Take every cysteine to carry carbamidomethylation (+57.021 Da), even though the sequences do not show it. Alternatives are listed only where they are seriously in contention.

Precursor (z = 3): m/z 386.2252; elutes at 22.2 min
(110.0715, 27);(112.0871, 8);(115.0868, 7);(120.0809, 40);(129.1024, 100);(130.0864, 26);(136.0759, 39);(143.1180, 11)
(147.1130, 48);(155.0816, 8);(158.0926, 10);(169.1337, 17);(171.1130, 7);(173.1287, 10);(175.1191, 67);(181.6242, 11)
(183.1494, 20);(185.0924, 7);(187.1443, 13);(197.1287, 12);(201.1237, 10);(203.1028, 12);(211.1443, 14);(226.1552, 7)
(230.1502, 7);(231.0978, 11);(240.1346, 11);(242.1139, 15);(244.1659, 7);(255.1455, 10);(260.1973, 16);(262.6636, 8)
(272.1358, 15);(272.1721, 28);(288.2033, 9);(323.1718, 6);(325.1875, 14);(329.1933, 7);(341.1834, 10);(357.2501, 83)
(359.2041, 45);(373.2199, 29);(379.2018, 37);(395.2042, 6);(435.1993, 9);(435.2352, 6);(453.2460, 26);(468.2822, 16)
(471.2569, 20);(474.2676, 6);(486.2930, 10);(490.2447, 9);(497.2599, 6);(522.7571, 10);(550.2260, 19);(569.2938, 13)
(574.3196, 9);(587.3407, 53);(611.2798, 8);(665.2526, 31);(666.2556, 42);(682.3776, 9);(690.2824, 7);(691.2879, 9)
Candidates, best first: {"KTPGSVTEPLK": "99%"}
Elemental formula: C51H89N13O17; Error: +3.3 ppm; Explained intensity: 35%; Neutral mass: 1155.654 Da
Explained peaks:
ion	m/z
y1-H2O	129.1024
y1-NH3	130.0864
y1	147.1130
b2	230.1502
int. PGS	242.1139
y2	260.1973
int. PGSV	341.1834
y3	357.2501
b5-H2O	453.2460
y4-H2O	468.2822
b5	471.2569
y4	486.2930
y5	587.3407
Apparently also in the isolation window: RDYDDMSPR (3+, m/z 385.50): y1 175.1191, b2 272.1358, y2 272.1721, y3 359.2041, b3 435.1993, y4 490.2447, b4 550.2260, b5 665.2526

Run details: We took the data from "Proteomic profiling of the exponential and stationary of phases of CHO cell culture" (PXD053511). The material is from Cricetulus griseus. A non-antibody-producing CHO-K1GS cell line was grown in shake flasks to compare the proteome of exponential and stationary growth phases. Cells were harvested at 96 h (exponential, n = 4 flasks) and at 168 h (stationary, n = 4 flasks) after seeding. Protease: trypsin. Fragmentation was carried out by HCD, with Orbitrap Eclipse as the instrument.